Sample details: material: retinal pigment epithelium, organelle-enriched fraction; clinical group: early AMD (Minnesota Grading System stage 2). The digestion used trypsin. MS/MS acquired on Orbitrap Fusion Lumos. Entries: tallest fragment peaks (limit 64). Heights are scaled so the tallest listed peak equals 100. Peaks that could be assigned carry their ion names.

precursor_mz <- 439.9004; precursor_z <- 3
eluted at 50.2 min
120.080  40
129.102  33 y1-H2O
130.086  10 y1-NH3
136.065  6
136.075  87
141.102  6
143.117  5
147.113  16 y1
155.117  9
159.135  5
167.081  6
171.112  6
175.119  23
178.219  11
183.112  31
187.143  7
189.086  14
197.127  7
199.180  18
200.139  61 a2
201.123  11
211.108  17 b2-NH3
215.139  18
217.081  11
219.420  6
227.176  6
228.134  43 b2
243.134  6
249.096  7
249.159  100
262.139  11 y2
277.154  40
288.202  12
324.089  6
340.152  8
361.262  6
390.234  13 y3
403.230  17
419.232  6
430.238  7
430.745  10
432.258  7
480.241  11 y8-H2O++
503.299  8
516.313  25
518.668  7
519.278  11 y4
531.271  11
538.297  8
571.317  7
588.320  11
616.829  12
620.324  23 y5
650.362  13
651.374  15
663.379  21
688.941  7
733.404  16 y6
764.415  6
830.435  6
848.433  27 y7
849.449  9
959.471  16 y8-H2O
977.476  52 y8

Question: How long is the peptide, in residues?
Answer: 11 residues.

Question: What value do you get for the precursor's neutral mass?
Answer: With 1.00728 as the proton mass, (m/z − 1.00728) × 3 = 1316.679 Da.

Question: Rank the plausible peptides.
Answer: INIEDLTEKDK
Est. probability: 0.99